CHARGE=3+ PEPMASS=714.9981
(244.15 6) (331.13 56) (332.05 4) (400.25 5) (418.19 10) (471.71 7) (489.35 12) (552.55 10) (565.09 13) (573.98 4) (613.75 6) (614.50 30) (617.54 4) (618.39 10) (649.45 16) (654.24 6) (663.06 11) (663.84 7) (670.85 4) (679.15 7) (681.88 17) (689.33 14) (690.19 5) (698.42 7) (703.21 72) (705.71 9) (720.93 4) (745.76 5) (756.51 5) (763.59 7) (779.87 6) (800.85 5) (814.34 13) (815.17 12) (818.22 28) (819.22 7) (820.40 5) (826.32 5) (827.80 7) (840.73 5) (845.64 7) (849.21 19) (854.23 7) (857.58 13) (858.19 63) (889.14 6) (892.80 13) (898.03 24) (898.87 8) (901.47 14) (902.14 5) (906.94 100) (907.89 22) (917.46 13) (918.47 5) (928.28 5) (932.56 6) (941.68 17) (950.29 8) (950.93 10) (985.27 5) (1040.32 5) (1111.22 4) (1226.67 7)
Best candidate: SS(ph)KASLGSLEGEVEAEASSPK, 0.35 or S(ph)SKASLGSLEGEVEAEASSPK, 0.25 or SSKAS(ph)LGSLEGEVEAEASSPK, 0.20 or SSKASLGS(ph)LEGEVEAEASSPK, 0.15
From protein: AHNAK nucleoprotein (Ahnak, E9Q616); Species: Mus musculus; Measured neutral mass: 2141.972 Da
What each peak is, taking the likeliest candidate:
b18^2	906.94
b18-98^2	858.19
y3	331.13
b13-98^2	614.50
y8	818.22
b18-18^2	898.03
b19-18^2	941.68
b19-98^2	901.47
y7	689.33
y9	917.46
b17-98^2	814.34
b12-98^2	565.09
y5	489.35
b13^2	663.06
y11^2	552.55
y6	618.39
y4	418.19
b16^2	827.80
b12	1226.67
y8 M+1	819.22
y17^2	845.64
b10-98^2	471.71
b14-98^2	679.15
b15^2	763.59
y2	244.15
b12^2	613.75
b6	654.24
y9 M+1	918.47
y7 M+1	690.19
b10	1040.32

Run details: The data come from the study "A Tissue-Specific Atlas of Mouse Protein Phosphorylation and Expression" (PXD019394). Sampled organism(s): Mus musculus. The proteins had been digested by trypsin. Which instrument and fragmentation? LTQ Orbitrap and CID. Fragments were measured at unit resolution, so match them within 0.5 m/z.